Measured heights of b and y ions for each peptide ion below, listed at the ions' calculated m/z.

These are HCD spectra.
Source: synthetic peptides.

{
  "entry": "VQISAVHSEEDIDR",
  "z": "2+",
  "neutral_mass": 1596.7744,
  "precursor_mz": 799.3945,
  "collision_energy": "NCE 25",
  "m_z": [175.119,228.134,341.218,403.230,499.287,500.720,598.356,629.289,685.831,735.415,749.860,776.342,863.374,1000.433,1099.501,1170.539,1257.571,1370.655],
  "abundance": [34,99,11,32,17,15,10,25,90,23,17,19,43,100,37,9,46,44],
  "ann": ["y1","b2","b3","y3","b5","y8 2+","b6","y11 2+","y12 2+","b7","y13 2+","y6","y7","y8","y9","y10","y11","y12"]
}

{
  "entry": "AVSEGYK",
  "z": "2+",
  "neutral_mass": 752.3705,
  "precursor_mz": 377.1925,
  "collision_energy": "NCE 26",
  "m_z": [147.113,171.113,367.198,583.272,682.341],
  "abundance": [18,27,19,100,12],
  "ann": ["y1","b2","y3","y5","y6"]
}

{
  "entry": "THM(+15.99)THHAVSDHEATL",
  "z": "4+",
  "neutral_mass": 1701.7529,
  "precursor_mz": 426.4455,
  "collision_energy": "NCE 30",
  "m_z": [132.102,239.114,381.161,386.149,416.680,424.184,466.214,467.198,490.877,524.560,567.243,624.256,635.773,1133.479],
  "abundance": [50,33,18,11,13,79,5,100,65,8,63,14,34,7],
  "ann": ["y1","b2","b6 2+","b3","b7 2+","b11 3+","b8 2+","b12 3+","b13 3+","b14 3+","b10 2+","b5","b11 2+","b10"]
}

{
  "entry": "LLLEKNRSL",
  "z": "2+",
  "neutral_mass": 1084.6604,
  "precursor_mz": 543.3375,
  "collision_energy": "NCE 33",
  "m_z": [132.102,219.134,227.175,309.190,340.259,356.224,373.711,375.235,430.253,434.274,469.302,477.790,486.795,489.278,617.373,746.416,859.500,867.541,954.573,972.584],
  "abundance": [1,1,74,9,8,3,17,4,74,3,2,5,62,29,56,82,100,1,1,9],
  "ann": ["y1","y2","b2","y5 2+","b3","b6 2+","y6 2+","y3","y7 2+","b7 2+","b4","b8 2+","y8 2+","y4","y5","y6","y7","b7","b8","y8"]
}

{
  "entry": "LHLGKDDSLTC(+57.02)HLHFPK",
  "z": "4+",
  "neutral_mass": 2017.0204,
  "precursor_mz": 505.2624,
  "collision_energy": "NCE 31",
  "m_z": [147.113,244.166,251.150,264.650,275.179,321.192,332.692,364.234,389.722,390.206,391.234,421.256,433.722,459.891,469.737,497.586,520.261,528.293,533.265,543.272,552.272,576.803,589.966,592.295,620.319,635.653,641.377,664.378,677.832,689.333,735.346,745.875,778.436,814.404,827.904,938.466,1240.599],
  "abundance": [25,52,100,3,3,7,9,18,5,15,25,3,4,11,5,5,23,25,8,13,34,10,75,4,31,29,14,4,11,18,19,6,8,9,14,5,2],
  "ann": ["y1","y2","b2","y4 2+","b5 2+","y5 2+","b6 2+","b3","y6 2+","b7 2+","y3","b4","b8 2+","b12 3+","y7 2+","b13 3+","y8 2+","y4","y13 3+","b14 3+","y14 3+","y9 2+","y15 3+","b15 3+","y10 2+","y16 3+","y5","b6","y11 2+","b12 2+","y12 2+","b13 2+","y6","b14 2+","y14 2+","y7","b11"]
}

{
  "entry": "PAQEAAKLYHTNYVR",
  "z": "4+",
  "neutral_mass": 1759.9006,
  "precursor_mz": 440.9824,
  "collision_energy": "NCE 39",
  "m_z": [169.097,175.119,274.187,297.156,395.204,426.198,437.251,476.735,497.235,533.277,551.294,597.325,632.844,652.341,668.362,732.883,789.400,952.464,1065.548],
  "abundance": [45,100,16,49,39,41,49,16,17,20,76,14,11,100,15,12,74,54,42],
  "ann": ["b2","y1","y2","b3","y6 2+","b4","y3","y7 2+","b5","y8 2+","y4","y9 2+","y10 2+","y5","y11 2+","y12 2+","y6","y7","y8"]
}

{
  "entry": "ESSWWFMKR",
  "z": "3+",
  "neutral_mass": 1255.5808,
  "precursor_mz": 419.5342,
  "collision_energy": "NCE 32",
  "m_z": [175.119,217.082,217.631,291.165,303.214,384.205,434.254,477.244,520.760,581.323,767.402,953.481],
  "abundance": [38,2,3,20,19,44,49,14,8,100,81,5],
  "ann": ["y1","b2","y3 2+","y4 2+","y2","y5 2+","y3","y6 2+","y7 2+","y4","y5","y6"]
}

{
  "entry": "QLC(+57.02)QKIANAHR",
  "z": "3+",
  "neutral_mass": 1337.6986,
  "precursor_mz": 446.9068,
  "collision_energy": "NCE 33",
  "m_z": [156.593,175.119,192.111,242.150,249.133,284.651,312.178,341.193,383.215,402.181,405.241,469.270,497.258,549.285,568.295,605.827,658.334,681.379,809.474],
  "abundance": [3,46,2,9,2,6,13,2,27,7,10,5,52,35,100,9,3,42,14],
  "ann": ["y2 2+","y1","y3 2+","b2","y4 2+","y5 2+","y2","y6 2+","y3","b3","y7 2+","y8 2+","y4","y9 2+","y5","y10 2+","b5","y6","y7"]
}

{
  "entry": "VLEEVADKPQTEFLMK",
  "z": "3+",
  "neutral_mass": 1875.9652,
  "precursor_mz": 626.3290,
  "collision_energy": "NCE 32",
  "m_z": [147.113,213.160,278.153,342.202,391.237,471.245,497.257,538.306,561.305,570.313,618.818,654.337,667.348,703.871,768.392,768.396,832.914,889.456,896.455,993.507,1121.602,1236.629,1307.666,1406.735],
  "abundance": [38,90,37,15,11,14,13,14,22,4,17,62,6,51,50,50,79,17,6,100,11,13,11,3],
  "ann": ["y1","b2","y2","b3","y3","b4","y8 2+","y4","y9 2+","b5","y10 2+","y11 2+","y5","y12 2+","y13 2+","y6","y14 2+","y15 2+","y7","y8","y9","y10","y11","y12"]
}

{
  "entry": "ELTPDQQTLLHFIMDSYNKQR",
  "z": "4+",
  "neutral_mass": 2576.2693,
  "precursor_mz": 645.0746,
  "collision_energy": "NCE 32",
  "m_z": [175.119,243.134,344.182,398.209,545.315,589.307,651.319,719.848,745.372,795.411,832.932,883.456,947.486,1011.515,1041.478,1069.028,1154.562],
  "abundance": [16,9,21,23,9,8,20,21,100,24,11,26,10,12,27,13,23],
  "ann": ["y1","b2","b3","y6 2+","y4","y14 3+","y10 2+","y11 2+","y18 3+","y6","y13 2+","y14 2+","y15 2+","y16 2+","y8","y17 2+","y9"]
}

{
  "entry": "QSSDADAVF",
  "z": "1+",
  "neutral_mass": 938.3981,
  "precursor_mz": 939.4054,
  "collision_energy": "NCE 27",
  "m_z": [216.098,418.157,489.194,604.221,675.258,774.326],
  "abundance": [17,20,31,45,100,68],
  "ann": ["b2","b4","b5","b6","b7","b8"]
}

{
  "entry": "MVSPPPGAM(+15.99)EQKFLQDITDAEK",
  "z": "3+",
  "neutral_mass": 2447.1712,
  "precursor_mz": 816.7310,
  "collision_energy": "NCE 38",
  "m_z": [147.113,231.116,276.155,318.148,347.193,462.219,563.267,676.351,791.378,856.414,919.437,920.443,943.463,968.970,1017.496,1032.521,1179.589,1307.684],
  "abundance": [88,100,32,36,90,57,81,58,73,14,41,37,11,36,39,44,43,12],
  "ann": ["y1","b2","y2","b3","y3","y4","y5","y6","y7","y14 2+","y8","y16 2+","b17 2+","y17 2+","y18 2+","y9","y10","y11"]
}

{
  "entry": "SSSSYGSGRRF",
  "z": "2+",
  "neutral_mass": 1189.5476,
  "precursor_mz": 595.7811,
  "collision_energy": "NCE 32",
  "m_z": [166.086,175.071,262.103,322.187,340.185,349.135,421.717,465.233,508.749,512.199,513.242,552.265,622.342,679.363,842.427,869.375,929.459,1016.491],
  "abundance": [3,67,10,20,10,13,15,17,41,5,100,18,5,20,11,16,8,10],
  "ann": ["y1","b2","b3","y2","y6 2+","b4","y7 2+","y8 2+","y9 2+","b5","b10 2+","y10 2+","y5","y6","y7","b9","y8","y9"]
}